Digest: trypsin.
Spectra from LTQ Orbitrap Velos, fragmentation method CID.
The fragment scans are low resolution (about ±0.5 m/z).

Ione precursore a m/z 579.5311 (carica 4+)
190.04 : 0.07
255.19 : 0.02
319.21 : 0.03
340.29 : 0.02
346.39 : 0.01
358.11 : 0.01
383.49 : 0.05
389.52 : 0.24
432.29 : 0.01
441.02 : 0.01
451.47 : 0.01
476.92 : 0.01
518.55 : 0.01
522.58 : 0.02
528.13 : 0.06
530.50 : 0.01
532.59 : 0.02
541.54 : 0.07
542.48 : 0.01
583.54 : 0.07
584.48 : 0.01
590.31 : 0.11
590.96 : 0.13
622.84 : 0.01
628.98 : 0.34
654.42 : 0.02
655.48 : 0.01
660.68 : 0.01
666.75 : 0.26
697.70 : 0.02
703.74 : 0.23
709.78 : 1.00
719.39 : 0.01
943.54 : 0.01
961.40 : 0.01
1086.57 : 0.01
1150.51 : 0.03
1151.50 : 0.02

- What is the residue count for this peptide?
  16 residues long.

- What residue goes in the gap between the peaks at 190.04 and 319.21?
  They sit 129.17 apart, and that matches glutamate (E) (residue mass 129.04).

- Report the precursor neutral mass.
  First m/z − 1.00728, then × 4: 2314.095 Da.

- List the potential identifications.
  [Acetyl]-M[Oxidation]ELDFGHFDERDK[iTRAQ8plex]ASR
Conf.: 0.99

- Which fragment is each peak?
  b_1	190.04
b_2	319.21
y_4^2+	383.49
y_10^3+	522.58
y_11^3+	541.54
y_7^2+	583.54
y_12^3+	590.31
y_13^3+	628.98
y_14^3+	666.75
y_15-H2O^3+ or y_15-NH3^3+	703.74
b_9	1150.51
b_9 isotope	1151.50

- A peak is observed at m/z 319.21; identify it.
  Assignment for m/z 319.21: b_2, i.e. the first 2 residues (ME), charge 1+.